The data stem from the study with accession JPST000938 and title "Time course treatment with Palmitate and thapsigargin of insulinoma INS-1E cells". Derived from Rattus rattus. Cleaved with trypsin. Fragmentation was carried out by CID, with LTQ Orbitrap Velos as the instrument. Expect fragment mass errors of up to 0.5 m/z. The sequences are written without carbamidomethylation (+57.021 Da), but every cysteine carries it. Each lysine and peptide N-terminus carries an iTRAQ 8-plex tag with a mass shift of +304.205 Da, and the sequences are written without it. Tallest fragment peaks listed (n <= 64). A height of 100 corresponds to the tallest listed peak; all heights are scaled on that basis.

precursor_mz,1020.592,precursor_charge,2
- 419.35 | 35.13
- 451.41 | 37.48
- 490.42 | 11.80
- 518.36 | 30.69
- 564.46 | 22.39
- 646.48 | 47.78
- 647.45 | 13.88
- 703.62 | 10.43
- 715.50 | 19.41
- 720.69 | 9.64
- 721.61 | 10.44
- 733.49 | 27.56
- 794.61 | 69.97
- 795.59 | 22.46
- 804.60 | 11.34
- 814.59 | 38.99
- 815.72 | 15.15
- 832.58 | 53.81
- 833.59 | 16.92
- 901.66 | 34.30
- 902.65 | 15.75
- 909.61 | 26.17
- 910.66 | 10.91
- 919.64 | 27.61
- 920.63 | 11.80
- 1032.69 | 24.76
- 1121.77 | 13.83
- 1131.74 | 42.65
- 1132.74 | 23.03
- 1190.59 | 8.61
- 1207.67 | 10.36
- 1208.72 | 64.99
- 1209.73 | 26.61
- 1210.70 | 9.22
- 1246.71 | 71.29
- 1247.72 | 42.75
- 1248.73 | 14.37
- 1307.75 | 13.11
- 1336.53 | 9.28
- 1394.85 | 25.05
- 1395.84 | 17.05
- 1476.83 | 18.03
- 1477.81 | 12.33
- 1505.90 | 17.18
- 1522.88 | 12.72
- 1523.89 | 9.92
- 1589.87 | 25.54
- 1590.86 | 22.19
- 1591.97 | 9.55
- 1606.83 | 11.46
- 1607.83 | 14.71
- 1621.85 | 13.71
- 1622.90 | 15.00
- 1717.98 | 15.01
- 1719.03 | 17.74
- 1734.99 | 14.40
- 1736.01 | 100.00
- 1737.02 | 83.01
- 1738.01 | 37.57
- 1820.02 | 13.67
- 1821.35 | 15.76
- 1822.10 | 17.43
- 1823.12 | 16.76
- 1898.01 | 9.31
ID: NVQSVSIVDTELK
Est. probability: 0.99
Other candidates: nothing close
Mods: only the fixed ones | Calculated mass: 2039.1724 Da | Cleavages seen: 11 of 12 | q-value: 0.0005 | Measured neutral mass: 2039.169 Da
What each peak is:
451.41	y1
564.46	y2
794.61	y4
909.61	y5
1121.77	y7
1208.72	y8
1307.75	y9
1394.85	y10
1522.88	y11
419.35	b1
518.36	b2
646.48	b3
733.49	b4
832.58	b5
919.64	b6
1032.69	b7
1131.74	b8
1246.71	b9
1476.83	b11
1589.87	b12
1505.90	y11-NH3
715.50	b4-H2O
814.59	b5-H2O
901.66	b6-H2O
490.42	a2
804.60	a5
647.45	b3 isotope
795.59	y4 isotope
815.72	b5-H2O isotope
833.59	b5 isotope
902.65	b6-H2O isotope
910.66	y5 isotope
920.63	b6 isotope
1132.74	b8 isotope
1209.73	y8 isotope
1247.72	b9 isotope
1395.84	y10 isotope
1477.81	b11 isotope
1523.89	y11 isotope
1590.86	b12 isotope